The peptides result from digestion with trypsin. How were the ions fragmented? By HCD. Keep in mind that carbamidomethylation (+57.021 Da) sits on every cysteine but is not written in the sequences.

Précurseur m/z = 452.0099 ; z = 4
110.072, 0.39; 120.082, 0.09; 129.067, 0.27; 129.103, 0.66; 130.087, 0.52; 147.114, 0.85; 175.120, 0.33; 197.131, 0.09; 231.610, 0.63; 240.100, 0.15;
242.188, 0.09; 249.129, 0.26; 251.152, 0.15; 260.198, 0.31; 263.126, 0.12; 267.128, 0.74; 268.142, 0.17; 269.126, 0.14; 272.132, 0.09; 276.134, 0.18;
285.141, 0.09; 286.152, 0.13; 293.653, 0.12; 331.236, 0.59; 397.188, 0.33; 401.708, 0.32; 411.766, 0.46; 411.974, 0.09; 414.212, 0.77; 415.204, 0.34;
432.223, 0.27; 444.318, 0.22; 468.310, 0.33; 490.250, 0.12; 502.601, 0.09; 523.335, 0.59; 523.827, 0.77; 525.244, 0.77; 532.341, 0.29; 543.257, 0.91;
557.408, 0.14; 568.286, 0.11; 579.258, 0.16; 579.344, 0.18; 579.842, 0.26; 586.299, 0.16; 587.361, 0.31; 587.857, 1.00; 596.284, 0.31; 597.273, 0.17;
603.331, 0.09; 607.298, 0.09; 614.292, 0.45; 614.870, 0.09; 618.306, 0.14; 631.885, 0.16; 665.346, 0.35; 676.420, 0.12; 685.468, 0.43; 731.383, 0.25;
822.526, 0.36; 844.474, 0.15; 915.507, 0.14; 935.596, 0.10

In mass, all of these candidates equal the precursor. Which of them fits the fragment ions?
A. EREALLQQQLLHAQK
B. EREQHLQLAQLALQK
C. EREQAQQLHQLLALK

Answer: C
Number of matched b and y ions: 2 for A, 5 for B and 15 for C.

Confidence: 0.99
Marked peaks: y10-NH3^2+ 587.857; b4 543.257; y1 147.114; REQ internal 414.212; y9-NH3^2+ 523.827; b4-H2O 525.244; y1-H2O 129.103; y3 331.236; y1-NH3 130.087; y7^2+ 411.766; b5 614.292; y6 685.468; Imm-H 110.072; y7 822.526; b3-H2O 397.188; y8^2+ 468.310; y2 260.198; b5-H2O 596.284; y9^2+ 532.341; y4 444.318; b2-H2O 268.142; b5-NH3 597.273; y11^2+ 631.885; a5 586.299; LH internal 251.152; y5 557.408; b2-NH3 269.126; b2 286.152; b4-H2O^2+ 263.126; y2-H2O 242.188; b4^2+ 272.132